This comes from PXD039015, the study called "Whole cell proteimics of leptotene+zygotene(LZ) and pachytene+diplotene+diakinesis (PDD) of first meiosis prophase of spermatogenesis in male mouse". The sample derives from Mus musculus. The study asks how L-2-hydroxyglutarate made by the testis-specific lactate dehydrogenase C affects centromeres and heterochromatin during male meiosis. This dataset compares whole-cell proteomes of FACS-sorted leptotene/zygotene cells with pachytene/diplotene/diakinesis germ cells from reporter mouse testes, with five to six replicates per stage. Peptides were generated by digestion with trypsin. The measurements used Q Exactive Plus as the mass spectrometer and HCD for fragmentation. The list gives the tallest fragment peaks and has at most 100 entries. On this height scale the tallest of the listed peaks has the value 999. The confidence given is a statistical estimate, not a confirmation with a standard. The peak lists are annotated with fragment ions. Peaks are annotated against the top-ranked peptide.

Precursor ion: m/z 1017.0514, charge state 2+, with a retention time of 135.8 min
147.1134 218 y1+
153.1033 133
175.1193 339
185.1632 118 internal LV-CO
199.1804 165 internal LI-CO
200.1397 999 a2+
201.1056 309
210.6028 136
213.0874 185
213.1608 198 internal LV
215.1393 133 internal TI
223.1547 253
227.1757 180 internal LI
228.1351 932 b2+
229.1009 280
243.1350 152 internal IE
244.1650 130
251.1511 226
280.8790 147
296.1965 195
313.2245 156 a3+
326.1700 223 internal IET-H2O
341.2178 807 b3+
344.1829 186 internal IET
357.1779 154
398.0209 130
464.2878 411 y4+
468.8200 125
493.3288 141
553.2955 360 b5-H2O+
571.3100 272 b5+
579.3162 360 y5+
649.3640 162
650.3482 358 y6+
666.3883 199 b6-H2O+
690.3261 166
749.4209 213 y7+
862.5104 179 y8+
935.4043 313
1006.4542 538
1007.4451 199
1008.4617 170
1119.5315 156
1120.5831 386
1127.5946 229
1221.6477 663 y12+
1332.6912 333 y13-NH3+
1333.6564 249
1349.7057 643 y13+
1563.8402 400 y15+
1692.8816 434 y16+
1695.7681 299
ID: NLIETIQTNGSLVAN(+0.98)GFLK, 0.99
Modifications: deamidation on N15
Explained intensity: 62%
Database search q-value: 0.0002
Order taken from the database: N1-L2, T8-S11, G16-L18